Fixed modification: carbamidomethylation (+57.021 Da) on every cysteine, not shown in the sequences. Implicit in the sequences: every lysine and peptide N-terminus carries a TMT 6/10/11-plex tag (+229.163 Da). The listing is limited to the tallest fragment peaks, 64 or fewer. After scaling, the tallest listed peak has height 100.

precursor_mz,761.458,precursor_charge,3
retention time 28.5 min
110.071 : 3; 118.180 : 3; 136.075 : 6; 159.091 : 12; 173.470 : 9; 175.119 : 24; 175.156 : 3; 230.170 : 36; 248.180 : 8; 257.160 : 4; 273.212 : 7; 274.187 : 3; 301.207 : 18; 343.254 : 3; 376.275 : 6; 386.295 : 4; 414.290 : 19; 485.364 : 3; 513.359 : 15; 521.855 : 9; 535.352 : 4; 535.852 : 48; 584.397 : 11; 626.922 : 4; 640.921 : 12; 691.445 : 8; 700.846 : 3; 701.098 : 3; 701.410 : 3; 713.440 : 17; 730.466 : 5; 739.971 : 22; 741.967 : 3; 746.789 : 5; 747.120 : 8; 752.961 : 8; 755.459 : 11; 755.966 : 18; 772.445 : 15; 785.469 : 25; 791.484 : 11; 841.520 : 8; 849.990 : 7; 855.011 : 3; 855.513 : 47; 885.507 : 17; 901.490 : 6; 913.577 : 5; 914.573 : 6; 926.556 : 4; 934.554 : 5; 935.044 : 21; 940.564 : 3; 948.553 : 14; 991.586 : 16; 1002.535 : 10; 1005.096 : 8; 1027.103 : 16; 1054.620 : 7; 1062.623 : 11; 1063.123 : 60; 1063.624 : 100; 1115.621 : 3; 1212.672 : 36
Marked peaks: [(175.119, "y1"), (274.187, "y2"), (701.410, "y5"), (772.445, "y6"), (901.490, "y7"), (1002.535, "y8"), (1115.621, "y9"), (1212.672, "y10"), (785.469, "y11^2+"), (849.990, "y12^2+"), (885.507, "y13^2+"), (935.044, "y14^2+"), (991.586, "y15^2+"), (301.207, "b1"), (414.290, "b2"), (513.359, "b3"), (584.397, "b4"), (713.440, "b5"), (535.852, "b6^2+"), (640.921, "b8^2+"), (691.445, "b9^2+"), (755.966, "b10^2+"), (791.484, "b11^2+"), (855.513, "b12^2+"), (948.553, "b13^2+"), (1005.096, "b14^2+"), (1054.620, "b15^2+"), (257.160, "y2-NH3"), (273.212, "a1"), (386.295, "a2"), (485.364, "a3"), (755.459, "parent-H2O^3+"), (159.091, "immonium W"), (230.170, "intact tag")]
ID: ALVAEKPLTEAQWLVR [near certain]
Calculated monoisotopic mass: 2281.3564 Da
Share of listed intensity explained: 61%
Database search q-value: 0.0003
From protein: Alternative oxidase (CTHT_0031430, G0S4L5)
Protein positions: 6-21
Protein's organism: Chaetomium thermophilum
Order not fixed by the main ion series: none

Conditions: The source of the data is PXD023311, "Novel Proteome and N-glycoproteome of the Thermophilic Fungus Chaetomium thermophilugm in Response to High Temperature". Sample source (organism): Thermochaetoides thermophila. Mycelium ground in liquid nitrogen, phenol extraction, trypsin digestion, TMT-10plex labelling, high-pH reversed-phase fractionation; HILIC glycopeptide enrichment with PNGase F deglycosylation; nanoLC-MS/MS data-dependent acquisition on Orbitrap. Conditions of this sample: strain: CGMCC 3.17990; material: mycelium; medium: CCM medium; time: 3 days growth; temperature: 30, 50 and 55 °C mixed in one TMT set; fraction: 18. Protease for the digest: trypsin. The instrument was Q Exactive Plus, and the fragmentation method was HCD.